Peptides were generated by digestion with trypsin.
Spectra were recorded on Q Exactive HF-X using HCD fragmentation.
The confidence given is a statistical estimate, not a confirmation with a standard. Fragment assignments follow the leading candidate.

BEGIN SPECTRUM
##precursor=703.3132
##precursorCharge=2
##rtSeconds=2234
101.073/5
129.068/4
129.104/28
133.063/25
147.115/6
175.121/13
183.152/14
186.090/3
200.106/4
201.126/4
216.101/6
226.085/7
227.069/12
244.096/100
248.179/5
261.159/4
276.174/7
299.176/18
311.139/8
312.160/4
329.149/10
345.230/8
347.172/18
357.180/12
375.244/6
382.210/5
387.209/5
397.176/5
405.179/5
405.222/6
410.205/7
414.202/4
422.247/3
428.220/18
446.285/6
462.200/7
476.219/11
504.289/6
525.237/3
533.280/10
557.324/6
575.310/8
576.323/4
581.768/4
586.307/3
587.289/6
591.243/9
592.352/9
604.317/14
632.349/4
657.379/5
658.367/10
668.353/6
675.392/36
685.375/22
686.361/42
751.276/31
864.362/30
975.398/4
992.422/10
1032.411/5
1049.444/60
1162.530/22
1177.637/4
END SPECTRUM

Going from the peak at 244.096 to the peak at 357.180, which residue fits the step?
Delta = 113.084; match: leucine or isoleucine (L/I) (residue mass 113.084).

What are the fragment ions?
| m/z | ion |
|---|---|
| 175.12 | y1+ |
| 347.17 | y3+ |
| 462.20 | y4+ |
| 591.24 | y5+ |
| 751.28 | y6+ |
| 864.36 | y7+ |
| 992.42 | y8+ |
| 1049.44 | y9+ |
| 1162.53 | y10+ |
| 581.77 | y10++ |
| 244.10 | b2+ |
| 357.18 | b3+ |
| 414.20 | b4+ |
| 975.40 | y8-NH3+ |
| 1032.41 | y9-NH3+ |
| 226.09 | b2-H2O+ |
| 227.07 | b2-NH3+ |
| 397.18 | b4-NH3+ |
| 525.24 | b5-NH3+ |
| 216.10 | a2+ |
| 186.09 | internal GQ |
| 299.18 | internal QLG |
| 101.07 | Imm-Q |

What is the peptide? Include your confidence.
  DQLGQLC[Carbamidomethyl]EDGDR (secure)